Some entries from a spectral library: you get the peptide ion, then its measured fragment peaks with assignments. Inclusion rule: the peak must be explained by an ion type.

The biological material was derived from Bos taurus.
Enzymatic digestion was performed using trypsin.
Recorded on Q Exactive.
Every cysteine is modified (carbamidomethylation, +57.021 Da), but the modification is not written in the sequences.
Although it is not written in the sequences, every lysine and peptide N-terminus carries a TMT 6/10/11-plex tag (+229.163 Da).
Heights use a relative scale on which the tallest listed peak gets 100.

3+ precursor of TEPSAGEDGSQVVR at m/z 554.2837
101.072 18 Imm-Q
102.055 40 Imm-E
112.088 4 Imm-R-NH3
141.066 18 internal SA-H2O
145.061 5 internal GS
158.092 9 y1-NH3
159.077 24 internal SA
173.056 5 internal DG
175.119 67 y1
187.071 36 internal GE
198.088 3 internal SQ-H2O
199.145 3 internal VV
216.098 8 internal SQ
227.067 10 internal ED-H2O
230.170 43 whole tag
242.078 4 internal DGS-H2O
245.077 7 internal ED
255.109 4 internal GSQ-H2O
257.161 7 y2-NH3
258.109 6 internal AGE
260.086 3 internal DGS
273.120 7 internal GSQ
274.187 28 y2
284.087 7 internal GED-H2O
302.097 9 internal GED
303.224 6 a1
314.179 4 y6-H2O++
331.217 21 b1
356.229 4 y3-NH3
372.190 5 y7-NH3++
373.256 25 y3
388.148 4 internal DGSQ
432.265 14 a2
442.252 6 b2-H2O
460.261 100 b2
484.288 7 y4-NH3
501.314 20 y4
557.313 7 b3
588.346 20 y5
616.349 23 a4
626.335 59 b4-H2O
644.346 59 b4
645.366 76 y6
687.387 22 a5
697.368 6 b5-H2O
715.383 29 b5
742.380 8 y7-H2O
743.373 4 y7-NH3
744.403 4 a6
754.395 6 b6-H2O
760.394 60 y7
772.404 32 b6
871.433 7 y8-H2O
873.454 3 a7
889.433 12 y8
901.439 8 b7
928.450 8 y9-H2O
946.457 26 y9
999.482 4 y10-H2O
1017.491 8 y10
Assignment confidence: 99%

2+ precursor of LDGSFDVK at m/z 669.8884
120.081 7 Imm-F
230.171 100 whole tag
315.260 18 a1
343.255 29 b1
376.276 29 y1
407.157 1 internal DGSF
458.282 12 b2
475.345 22 y2
515.304 2 b3
574.340 2 a4
602.334 4 b4
737.448 2 y4
863.485 5 y6-H2O
864.433 14 b6
881.494 10 y6
963.504 3 b7
996.530 5 y7
Assignment confidence: 98%

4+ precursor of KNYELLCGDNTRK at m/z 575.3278
102.056 5 Imm-E
133.043 9 Imm-C(cam)
136.076 10 Imm-Y
230.171 100 whole tag
294.219 5 b1++
333.087 4 internal CGD
351.240 6 b2++
365.725 7 y4-NH3++
374.238 47 y4++
376.277 44 y1
432.771 9 b3++
497.293 44 b4++
515.352 5 y2-NH3
553.836 25 b5++
571.074 8 prec-NH3++++
571.321 5 prec-NH3++++ 13C
596.816 8 y8++
610.379 11 b6++
616.402 3 y3-NH3
653.363 6 y9++
717.885 4 y10++
730.445 3 y4-NH3
776.417 18 b9++
799.416 3 y11++
856.438 5 y12++
1079.558 3 y7
Assignment confidence: 99%